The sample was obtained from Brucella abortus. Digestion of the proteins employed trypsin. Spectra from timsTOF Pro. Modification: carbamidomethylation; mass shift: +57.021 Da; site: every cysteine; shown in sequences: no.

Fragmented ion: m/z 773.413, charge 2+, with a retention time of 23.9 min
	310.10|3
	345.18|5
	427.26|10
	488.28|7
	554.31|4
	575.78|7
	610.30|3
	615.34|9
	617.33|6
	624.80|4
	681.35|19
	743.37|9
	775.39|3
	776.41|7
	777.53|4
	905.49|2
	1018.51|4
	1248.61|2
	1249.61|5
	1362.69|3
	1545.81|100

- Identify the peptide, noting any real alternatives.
  ALIETDKSAEEIAR (99%)

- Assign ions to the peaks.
  345.18 [internal TDK]; 427.26 [b4]; 488.28 [y4]; 617.33 [y5]; 624.80 [y11 2+]; 681.35 [y12 2+]; 775.39 [y7]; 1018.51 [y9]; 1248.61 [y11]; 1545.81 [prec]

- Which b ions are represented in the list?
  b4.

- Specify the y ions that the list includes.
  y4, y5, y7, y9, y11 and y12.